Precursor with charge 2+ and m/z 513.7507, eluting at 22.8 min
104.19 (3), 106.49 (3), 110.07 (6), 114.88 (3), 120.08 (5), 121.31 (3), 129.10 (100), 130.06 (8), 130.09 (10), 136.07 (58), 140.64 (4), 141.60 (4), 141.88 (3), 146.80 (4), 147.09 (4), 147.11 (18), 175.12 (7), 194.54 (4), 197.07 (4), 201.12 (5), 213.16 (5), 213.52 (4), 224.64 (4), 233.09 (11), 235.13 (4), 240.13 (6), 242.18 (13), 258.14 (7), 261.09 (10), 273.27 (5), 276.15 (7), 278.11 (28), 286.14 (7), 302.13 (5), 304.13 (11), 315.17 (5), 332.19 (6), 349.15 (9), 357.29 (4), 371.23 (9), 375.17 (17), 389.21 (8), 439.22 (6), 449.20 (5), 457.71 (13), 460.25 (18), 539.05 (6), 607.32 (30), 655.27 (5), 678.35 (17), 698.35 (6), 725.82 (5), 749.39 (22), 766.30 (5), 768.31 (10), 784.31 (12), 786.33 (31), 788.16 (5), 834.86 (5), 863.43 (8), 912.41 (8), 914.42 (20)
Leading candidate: YNAAFAGNAK (99%)
Theoretical neutral mass: 1025.4930 Da; Matched intensity: 53%; Protein match: DegT/DnrJ/EryC1/StrS aminotransferase (Fjoh_1727, A5FJ51); Residues: 266-275; Protein's organism: Flavobacterium johnsoniae; Stretches of unproven order: N8-A9
Peak annotations: 147.11 (y1 +K); 332.19 (y3 +NA); 389.21 (y4 +G); 460.25 (y5 +A); 607.32 (y6 +F); 678.35 (y7 +A); 749.39 (y8 +A); 863.43 (y9 +N); 278.11 (b2 +YN); 349.15 (b3 +A); 129.10 (y1-H2O); 130.09 (y1-NH3); 201.12 (y2-NH3); 315.17 (y3-NH3); 261.09 (b2-NH3); 120.08 (immonium F); 136.07 (immonium Y)

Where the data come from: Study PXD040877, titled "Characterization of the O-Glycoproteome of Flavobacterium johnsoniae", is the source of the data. Taxonomy: Flavobacterium johnsoniae UW101. Conditions of this sample: strain: UW101; material: soluble fraction; extract: SDS-PAGE gel bands, trypsin digest. Enzymatic digestion was performed using trypsin. Analysis was carried out on Orbitrap Fusion Lumos.